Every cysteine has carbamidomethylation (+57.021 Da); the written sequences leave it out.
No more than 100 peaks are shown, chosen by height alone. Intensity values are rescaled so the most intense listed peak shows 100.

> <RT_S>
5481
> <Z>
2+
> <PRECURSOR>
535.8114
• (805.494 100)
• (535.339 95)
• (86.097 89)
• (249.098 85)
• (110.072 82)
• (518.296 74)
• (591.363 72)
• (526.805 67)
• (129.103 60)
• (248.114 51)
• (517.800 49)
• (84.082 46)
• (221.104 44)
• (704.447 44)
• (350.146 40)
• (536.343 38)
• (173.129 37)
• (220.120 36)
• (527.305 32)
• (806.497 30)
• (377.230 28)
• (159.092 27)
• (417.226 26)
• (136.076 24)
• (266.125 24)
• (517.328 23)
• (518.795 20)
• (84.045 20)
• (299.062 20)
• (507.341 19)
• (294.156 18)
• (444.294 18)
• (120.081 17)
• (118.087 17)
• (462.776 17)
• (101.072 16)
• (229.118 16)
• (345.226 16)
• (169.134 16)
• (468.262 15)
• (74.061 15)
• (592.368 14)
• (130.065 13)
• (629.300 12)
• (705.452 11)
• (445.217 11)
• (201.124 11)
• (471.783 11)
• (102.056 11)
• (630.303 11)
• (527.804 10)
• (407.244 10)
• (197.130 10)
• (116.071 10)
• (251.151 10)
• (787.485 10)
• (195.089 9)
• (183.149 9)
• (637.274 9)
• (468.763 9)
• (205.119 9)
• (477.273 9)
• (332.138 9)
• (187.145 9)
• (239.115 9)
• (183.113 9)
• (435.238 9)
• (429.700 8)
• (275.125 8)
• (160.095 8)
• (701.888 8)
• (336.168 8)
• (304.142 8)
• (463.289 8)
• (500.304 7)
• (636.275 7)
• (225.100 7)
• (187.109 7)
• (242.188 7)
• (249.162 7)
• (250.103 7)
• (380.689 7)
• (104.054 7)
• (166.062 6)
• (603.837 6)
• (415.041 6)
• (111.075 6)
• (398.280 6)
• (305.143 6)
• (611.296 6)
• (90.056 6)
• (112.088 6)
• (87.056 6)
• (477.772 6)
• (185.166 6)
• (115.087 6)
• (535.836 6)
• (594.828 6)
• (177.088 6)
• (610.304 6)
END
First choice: QHTIFVRAV, very strong, 99%
PTMs: none
Formula: C49H79N15O12
Intensity explained: 50%
Bond coverage: 7 of 8
Observed mass: 1069.608 Da
Order not shown by the fragments: R7-A8
Marked peaks:
118.087 → y1 +V
345.226 → y3 +RA
444.294 → y4 +V
591.363 → y5 +F
704.447 → y6 +I
805.494 → y7 +T
471.783 → y8++ +H
266.125 → b2 +QH
477.273 → b8++
787.485 → y7-H2O
462.776 → y8-H2O++
248.114 → b2-H2O
249.098 → b2-NH3
350.146 → b3-NH3
610.304 → b5-NH3
468.262 → b8-H2O++
101.072 → a1
526.805 → p-H2O++
221.104 → int. HT-H2O
239.115 → int. HT
74.061 → imm(T)
84.045 → imm(Q-NH3)
86.097 → imm(L/I)
110.072 → imm(H)
112.088 → imm(R-NH3)
120.081 → imm(F)
111.075 → imm(H) iso1
250.103 → b2-NH3 iso1
468.763 → b8-H2O++ iso1
477.772 → b8++ iso1
527.305 → p-H2O++ iso1
527.804 → p-H2O++ iso2
592.368 → y5 iso1
705.452 → y6 iso1
806.497 → y7 iso1

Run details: Species of origin: Homo sapiens. Experimental condition: material: glioblastoma cell line cells. Fragmentation was done with HCD.